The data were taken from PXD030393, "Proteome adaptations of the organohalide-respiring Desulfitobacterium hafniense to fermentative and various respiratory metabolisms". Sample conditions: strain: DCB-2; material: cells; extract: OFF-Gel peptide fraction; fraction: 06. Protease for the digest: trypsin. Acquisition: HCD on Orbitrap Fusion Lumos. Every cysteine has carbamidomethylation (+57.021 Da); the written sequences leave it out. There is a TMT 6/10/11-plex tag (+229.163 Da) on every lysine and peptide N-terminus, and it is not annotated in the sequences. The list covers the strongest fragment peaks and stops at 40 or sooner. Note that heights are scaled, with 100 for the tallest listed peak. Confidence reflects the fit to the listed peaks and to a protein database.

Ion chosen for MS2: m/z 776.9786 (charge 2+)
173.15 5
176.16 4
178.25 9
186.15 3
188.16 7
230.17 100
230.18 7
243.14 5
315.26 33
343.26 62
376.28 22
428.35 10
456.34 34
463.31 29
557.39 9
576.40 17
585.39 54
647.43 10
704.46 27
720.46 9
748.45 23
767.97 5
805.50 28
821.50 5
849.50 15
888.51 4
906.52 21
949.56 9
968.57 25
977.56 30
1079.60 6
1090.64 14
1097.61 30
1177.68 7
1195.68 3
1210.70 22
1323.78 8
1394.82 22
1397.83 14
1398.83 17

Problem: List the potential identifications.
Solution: LIEYTGALSK [99%]

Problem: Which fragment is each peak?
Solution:
376.28  y1
463.31  y2
576.40  y3
647.43  y4
704.46  y5
805.50  y6
968.57  y7
1097.61  y8
1210.70  y9
343.26  b1
456.34  b2
585.39  b3
748.45  b4
849.50  b5
906.52  b6
977.56  b7
1090.64  b8
1177.68  b9
1079.60  y8-H2O
888.51  b6-H2O
315.26  a1
428.35  a2
557.39  a3
720.46  a4
821.50  a5
949.56  a7
767.97  p-H2O++
243.14  int(IE)
230.17  cleaved tag

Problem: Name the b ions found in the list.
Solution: b1, b2, b3, b4, b5, b6, b7, b8 and b9.

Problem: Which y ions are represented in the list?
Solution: y1, y2, y3, y4, y5, y6, y7, y8 and y9.